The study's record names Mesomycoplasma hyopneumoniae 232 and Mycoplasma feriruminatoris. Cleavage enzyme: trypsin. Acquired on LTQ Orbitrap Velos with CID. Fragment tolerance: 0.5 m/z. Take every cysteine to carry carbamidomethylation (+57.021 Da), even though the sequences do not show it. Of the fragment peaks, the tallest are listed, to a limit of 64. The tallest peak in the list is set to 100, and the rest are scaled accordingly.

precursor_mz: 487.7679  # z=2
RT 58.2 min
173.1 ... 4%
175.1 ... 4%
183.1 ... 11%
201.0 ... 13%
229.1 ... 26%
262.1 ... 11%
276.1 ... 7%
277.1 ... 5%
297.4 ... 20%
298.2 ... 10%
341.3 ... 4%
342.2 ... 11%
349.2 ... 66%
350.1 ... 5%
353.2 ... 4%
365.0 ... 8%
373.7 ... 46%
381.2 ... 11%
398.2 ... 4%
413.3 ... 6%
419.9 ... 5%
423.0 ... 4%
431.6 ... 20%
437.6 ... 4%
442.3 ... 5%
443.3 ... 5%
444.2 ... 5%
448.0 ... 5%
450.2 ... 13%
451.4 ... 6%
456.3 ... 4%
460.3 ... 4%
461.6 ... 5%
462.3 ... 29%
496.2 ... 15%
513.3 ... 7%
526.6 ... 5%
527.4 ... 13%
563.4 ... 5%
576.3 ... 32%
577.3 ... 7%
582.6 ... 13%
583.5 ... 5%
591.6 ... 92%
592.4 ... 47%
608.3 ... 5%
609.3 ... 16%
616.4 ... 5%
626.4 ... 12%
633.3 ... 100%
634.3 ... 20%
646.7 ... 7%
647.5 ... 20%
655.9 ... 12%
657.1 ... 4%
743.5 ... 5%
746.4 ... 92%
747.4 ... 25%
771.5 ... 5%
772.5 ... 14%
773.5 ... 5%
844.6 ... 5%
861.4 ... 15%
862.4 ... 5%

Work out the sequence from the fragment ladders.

Precursor m/z 487.7679, charge 2+, neutral mass 973.521 Da.

y ions: C-terminus first, starting mass water plus a proton (19.018):
y1 175.1: +156.1 = R
y2 262.1: +87.0 = S
y3 349.2: +87.1 = S
y4 462.3: +113.1 = L/I
y5 576.3: +114.0 = N
y6 633.3: +57.0 = G
y7 746.4: +113.1 = L/I
y8 861.4: +115.0 = D
Delta mass, final y ion to intact peptide (MH+): 113.1 = L/I

From a start of one proton (1.007), the b ions read from the N-terminal end:
b2 229.1: +228.1 = a gap, perhaps D + L/I, or E + V, or M + P, or N + N
b3 342.2: +113.1 = L/I
b5 513.3: +171.1 = a gap, perhaps G + N
b6 626.4: +113.1 = L/I
MH+ minus water minus the last b ion: 330.1 = unidentified residues

Match = LDLGNLSSR, mass (calc.) = 973.519 Da. The masses do not tell L from I, so that choice is not read from the ladders.

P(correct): 99%
Fragment annotation:
y1: 175.1
a2: 201.0
b2: 229.1
y2: 262.1
b3: 342.2
y3: 349.2
y3 M+1: 350.1
y7 2+: 373.7
b4-H2O: 381.2
y4-H2O: 444.2
y4: 462.3
b5-NH3: 496.2
b5: 513.3
y5: 576.3
y5 M+1: 577.3
b6-H2O: 608.3
b6-NH3: 609.3
y6-NH3: 616.4
b6: 626.4
y6: 633.3
y6 M+1: 634.3
y7: 746.4
y7 M+1: 747.4
y8: 861.4
y8 M+1: 862.4